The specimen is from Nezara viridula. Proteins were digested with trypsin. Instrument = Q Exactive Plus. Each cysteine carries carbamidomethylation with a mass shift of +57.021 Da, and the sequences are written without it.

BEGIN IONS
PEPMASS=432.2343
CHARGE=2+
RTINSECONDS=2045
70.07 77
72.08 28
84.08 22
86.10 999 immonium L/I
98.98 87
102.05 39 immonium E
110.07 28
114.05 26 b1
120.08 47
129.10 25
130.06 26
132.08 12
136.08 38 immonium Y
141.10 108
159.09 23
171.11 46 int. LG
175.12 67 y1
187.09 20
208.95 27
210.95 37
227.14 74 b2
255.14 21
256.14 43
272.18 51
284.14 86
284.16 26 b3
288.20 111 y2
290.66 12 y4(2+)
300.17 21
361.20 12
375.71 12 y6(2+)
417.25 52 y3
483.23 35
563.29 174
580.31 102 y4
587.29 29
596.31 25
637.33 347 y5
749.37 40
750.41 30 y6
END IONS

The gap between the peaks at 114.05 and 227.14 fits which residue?
Gap: 113.09 | Match: leucine or isoleucine (L/I) | Residue mass: 113.08

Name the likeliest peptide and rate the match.
[Acetyl]-ALGYEIR [99%]

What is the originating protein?
SET domain-containing protein (NEZAVI_LOCUS8104, A0A9P0MMF7), residues 2 to 8.

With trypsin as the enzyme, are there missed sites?
Missed sites: 0.

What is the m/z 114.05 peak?
The signal at m/z 114.05 is annotated b1: the first residue (A), charge 1+.

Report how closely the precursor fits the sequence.
Error -0.9 ppm vs. calculated m/z 432.2347.